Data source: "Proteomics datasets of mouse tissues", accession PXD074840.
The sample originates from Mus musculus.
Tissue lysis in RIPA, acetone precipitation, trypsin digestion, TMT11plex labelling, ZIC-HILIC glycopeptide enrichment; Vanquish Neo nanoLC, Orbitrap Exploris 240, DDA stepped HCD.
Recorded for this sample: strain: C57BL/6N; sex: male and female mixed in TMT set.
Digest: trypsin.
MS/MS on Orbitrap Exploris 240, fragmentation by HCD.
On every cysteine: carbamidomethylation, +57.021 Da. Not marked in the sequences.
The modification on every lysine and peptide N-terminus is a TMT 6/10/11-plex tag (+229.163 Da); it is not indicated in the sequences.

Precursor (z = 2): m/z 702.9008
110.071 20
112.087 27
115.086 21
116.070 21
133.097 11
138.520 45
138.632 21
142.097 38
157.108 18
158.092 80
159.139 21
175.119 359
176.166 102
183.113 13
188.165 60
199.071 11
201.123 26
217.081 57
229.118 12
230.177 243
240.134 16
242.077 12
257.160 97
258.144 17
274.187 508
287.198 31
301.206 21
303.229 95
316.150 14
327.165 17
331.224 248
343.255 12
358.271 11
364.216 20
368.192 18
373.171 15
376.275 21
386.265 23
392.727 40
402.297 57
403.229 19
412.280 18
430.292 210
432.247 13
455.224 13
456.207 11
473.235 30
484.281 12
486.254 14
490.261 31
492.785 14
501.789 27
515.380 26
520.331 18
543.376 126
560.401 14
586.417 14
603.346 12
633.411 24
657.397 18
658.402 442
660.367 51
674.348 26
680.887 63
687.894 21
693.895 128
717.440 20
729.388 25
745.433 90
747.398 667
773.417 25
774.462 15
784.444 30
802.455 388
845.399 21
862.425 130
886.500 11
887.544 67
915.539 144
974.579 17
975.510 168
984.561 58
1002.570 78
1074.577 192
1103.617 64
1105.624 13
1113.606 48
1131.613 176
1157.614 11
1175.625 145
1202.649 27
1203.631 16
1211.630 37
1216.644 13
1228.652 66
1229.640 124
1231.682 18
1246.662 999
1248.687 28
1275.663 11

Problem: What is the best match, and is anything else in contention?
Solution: TVLDSGISEVR [very strong]

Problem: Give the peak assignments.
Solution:
  112.087 Imm-R-NH3
  157.108 y1-H2O
  158.092 y1-NH3
  175.119 y1
  183.113 int. IS-H2O
  199.071 int. SE-H2O
  201.123 int. IS
  217.081 int. SE
  229.118 int. LD
  240.134 int. SGI-H2O
  257.160 y2-NH3
  258.144 int. SGI
  274.187 y2
  303.229 a1
  316.150 int. LDS
  331.224 b1
  373.171 int. LDSG
  402.297 a2
  403.229 y3
  412.280 b2-H2O
  430.292 b2
  473.235 y4-NH3
  490.261 y4
  515.380 a3
  543.376 b3
  603.346 y5
  658.402 b4
  660.367 y6
  693.895 p-H2O++
  729.388 y7-H2O
  745.433 b5
  747.398 y7
  784.444 b6-H2O
  802.455 b6
  845.399 y8-NH3
  862.425 y8
  887.544 a7
  915.539 b7
  975.510 y9
  984.561 b8-H2O
  1002.570 b8
  1074.577 y10
  1103.617 a9
  1113.606 b9-H2O
  1131.613 b9